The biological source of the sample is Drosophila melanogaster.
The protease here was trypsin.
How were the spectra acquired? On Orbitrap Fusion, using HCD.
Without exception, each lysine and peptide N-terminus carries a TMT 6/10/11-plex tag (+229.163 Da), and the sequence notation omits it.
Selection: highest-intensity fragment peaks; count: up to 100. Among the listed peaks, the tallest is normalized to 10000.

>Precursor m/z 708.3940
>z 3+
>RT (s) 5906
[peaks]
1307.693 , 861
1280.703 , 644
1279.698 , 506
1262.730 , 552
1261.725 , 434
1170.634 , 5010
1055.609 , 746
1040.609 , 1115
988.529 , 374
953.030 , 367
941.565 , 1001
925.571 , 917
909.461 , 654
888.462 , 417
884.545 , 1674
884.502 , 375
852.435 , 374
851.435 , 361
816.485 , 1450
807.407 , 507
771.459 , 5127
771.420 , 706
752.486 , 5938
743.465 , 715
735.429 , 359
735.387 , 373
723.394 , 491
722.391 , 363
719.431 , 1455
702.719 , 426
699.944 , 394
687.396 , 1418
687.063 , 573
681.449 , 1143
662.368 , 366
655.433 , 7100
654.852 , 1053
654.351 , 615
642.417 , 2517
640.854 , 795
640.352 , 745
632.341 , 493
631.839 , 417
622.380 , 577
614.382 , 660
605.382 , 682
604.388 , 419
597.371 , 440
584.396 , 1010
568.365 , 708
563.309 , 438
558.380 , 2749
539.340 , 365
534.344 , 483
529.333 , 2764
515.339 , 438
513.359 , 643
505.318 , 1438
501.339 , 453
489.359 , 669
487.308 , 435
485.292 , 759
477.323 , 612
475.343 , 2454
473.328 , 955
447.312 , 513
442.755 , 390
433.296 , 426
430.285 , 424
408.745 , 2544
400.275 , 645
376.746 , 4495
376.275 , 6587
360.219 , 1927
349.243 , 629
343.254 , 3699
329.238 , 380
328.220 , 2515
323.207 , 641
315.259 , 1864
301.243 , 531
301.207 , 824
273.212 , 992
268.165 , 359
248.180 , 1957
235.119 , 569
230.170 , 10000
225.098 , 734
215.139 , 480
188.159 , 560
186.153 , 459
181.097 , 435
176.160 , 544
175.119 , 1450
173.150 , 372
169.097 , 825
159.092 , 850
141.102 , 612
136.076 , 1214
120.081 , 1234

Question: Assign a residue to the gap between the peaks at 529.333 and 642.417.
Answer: gap=113.084; residue=leucine or isoleucine (L/I); residue mass=113.084

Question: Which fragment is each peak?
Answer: 159.092 imm W; 230.170 intact tag; 315.259 a1; 328.220 y4-CH4SO++; 343.254 b1; 360.219 y4++; 376.275 y1; 376.746 y5-CH4SO++; 408.745 y5++; 475.343 y2; 501.339 a2; 529.333 b2; 558.380 y3-CH4SO; 622.380 y3; 642.417 b3; 654.351 b9++; 655.433 y4-CH4SO; 687.063 p-CH4SO+++; 702.719 p-NH3+++; 719.431 y4; 743.465 a4; 752.486 y5-CH4SO; 771.459 b4; 816.485 y5; 884.545 b5; 941.565 b6; 1055.609 b7; 1170.634 b8; 1279.698 a9; 1280.703 a9 isotope; 1307.693 b9

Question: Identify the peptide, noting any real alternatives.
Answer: LWLELGNDHPPM[Oxidation]VK - 99%

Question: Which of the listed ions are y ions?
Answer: y1, y2, y3, y4 and y5.

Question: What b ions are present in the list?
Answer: b1, b2, b3, b4, b5, b6, b7, b8 and b9.